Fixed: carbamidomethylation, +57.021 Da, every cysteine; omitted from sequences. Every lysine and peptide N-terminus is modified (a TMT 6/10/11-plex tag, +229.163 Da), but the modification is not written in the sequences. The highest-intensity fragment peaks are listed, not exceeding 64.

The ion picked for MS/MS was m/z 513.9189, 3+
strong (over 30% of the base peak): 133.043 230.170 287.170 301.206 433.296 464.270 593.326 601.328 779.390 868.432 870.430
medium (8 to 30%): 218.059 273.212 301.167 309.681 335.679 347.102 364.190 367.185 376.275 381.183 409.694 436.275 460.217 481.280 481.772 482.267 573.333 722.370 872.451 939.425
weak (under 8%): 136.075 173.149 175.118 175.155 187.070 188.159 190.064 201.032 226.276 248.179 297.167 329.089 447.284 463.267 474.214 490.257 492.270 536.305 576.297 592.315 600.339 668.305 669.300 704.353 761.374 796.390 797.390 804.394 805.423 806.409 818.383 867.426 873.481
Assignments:
  376.28 y1 +K
  433.30 y2 +G
  593.33 y3 +C
  297.17 y3++
  722.37 y4 +E
  779.39 y5 +G
  939.43 y6 +C
  301.21 b1 +A
  464.27 b2 +Y
  601.33 b3 +H
  301.17 b3++
  381.18 b4++ +C
  818.38 b5 +G
  409.69 b5++
  474.21 b6++ +E
  576.30 y3-NH3
  704.35 y4-H2O
  273.21 a1
  436.28 a2
  573.33 a3
  187.07 internal GE
  190.06 internal CG-CO
  218.06 internal CG
  329.09 internal CGE-H2O
  347.10 internal CGE
  133.04 imm. C(cam)
  136.08 imm. Y
  230.17 intact tag
Top candidate: AYHCGECGK [99%]
Mods: only the fixed ones
Molecular formula: C59[13C]8H104N16[15N]2O19S2
Bonds covered: 8 of 8
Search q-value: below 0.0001
Order taken from the database: none

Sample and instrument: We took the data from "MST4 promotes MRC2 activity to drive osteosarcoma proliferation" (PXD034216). The analysed material came from Homo sapiens. Experimental condition: strain: SaOS-2; material: osteosarcoma cells; tmt mix: MST4 overexpression and empty vector control, three replicates each. Enzymatic digestion was performed using trypsin. Acquired on Orbitrap Fusion with HCD.